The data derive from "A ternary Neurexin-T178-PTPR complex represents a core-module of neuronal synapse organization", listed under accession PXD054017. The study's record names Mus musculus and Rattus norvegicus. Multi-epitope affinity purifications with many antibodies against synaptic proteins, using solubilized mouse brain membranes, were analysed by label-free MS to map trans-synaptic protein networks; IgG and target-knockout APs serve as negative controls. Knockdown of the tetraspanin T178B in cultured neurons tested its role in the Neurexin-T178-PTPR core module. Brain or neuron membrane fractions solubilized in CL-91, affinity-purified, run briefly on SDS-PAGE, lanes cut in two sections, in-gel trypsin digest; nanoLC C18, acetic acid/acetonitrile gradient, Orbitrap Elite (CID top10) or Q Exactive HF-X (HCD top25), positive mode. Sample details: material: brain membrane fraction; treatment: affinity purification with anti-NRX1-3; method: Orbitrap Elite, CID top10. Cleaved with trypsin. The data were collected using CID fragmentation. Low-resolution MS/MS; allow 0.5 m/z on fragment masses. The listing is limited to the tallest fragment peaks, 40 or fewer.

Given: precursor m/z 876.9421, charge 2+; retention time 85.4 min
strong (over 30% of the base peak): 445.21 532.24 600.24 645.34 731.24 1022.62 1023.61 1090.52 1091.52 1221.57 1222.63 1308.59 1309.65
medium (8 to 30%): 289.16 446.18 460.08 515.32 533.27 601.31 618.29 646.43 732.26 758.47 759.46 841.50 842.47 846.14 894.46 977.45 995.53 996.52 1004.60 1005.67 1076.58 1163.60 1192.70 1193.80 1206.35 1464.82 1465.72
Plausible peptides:
  (+27.99)-MNWTGLYTLLSGVNR (high, 90%)
Modifications: formylation on the N-terminus; Theoretical neutral mass: 1751.8665 Da; Precursor mass error: +1.8 ppm; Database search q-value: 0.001; Taxon: Mus musculus; Precursor neutral mass: 1751.870 Da; Residues the ladder does not order: M1-W3, G12-V13, N14-R15
Peak annotations:
289.16 y2
445.21 y4
446.18 y4 isotope
460.08 b3
515.32 y5-NH3
532.24 y5
533.27 y5 isotope
600.24 b5-H2O
601.31 b5-H2O isotope
618.29 b5
645.34 y6
646.43 y6 isotope
731.24 b6
732.26 b6 isotope
758.47 y7
759.46 y7 isotope
841.50 y8-H2O
894.46 b7
977.45 b8-H2O
995.53 b8
1004.60 y9-H2O
1022.62 y9
1023.61 y9 isotope
1090.52 b9-H2O
1091.52 b9-H2O isotope
1192.70 y11
1193.80 y11 isotope
1221.57 b10
1308.59 b11
1464.82 b13